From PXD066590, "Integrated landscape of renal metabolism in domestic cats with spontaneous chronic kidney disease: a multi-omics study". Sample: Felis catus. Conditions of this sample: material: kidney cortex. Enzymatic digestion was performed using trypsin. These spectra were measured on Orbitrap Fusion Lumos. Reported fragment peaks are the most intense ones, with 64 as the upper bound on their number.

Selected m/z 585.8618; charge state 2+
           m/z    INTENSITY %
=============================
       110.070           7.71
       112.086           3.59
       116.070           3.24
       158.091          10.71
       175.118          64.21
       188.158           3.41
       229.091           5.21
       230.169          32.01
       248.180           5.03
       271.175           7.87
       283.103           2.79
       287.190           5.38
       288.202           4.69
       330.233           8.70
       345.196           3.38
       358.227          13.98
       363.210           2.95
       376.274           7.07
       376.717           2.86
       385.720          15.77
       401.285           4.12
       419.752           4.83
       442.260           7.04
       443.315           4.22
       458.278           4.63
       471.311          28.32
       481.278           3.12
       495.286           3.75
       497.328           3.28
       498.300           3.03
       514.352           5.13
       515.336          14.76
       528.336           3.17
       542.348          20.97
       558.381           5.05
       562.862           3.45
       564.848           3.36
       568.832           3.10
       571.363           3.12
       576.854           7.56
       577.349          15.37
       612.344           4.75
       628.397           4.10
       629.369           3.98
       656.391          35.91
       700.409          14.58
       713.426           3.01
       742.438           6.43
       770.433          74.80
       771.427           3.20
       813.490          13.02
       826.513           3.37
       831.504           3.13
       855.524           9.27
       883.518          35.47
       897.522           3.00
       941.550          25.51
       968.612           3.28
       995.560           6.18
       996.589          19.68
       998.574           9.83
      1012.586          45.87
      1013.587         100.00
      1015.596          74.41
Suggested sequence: [+229.1629]-GALANNLLR, near certain
Chemical formula: C48[13C]4H92N15[15N]O14
Calculated mass: 1169.7083 Da
Precursor mass error: +0.6 ppm
Intensity explained: 52%
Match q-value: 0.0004
Precursor neutral mass: 1169.709 Da
Residues whose order the peaks leave open: none
Peak assignments: 175.118 [y1]; 288.202 [y2]; 401.285 [y3]; 629.369 [y5]; 700.409 [y6]; 813.490 [y7]; 287.190 [b1]; 358.227 [b2]; 471.311 [b3]; 542.348 [b4]; 656.391 [b5]; 770.433 [b6]; 883.518 [b7]; 158.091 [y1-NH3]; 271.175 [y2-NH3]; 498.300 [y4-NH3]; 612.344 [y5-NH3]; 330.233 [a2]; 443.315 [a3]; 514.352 [a4]; 628.397 [a5]; 742.438 [a6]; 855.524 [a7]; 576.854 [p-H2O²⁺]; 577.349 [p-NH3²⁺]; 229.091 [internal NN]; 112.086 [R-NH3 immonium]; 230.169 [cleaved tag]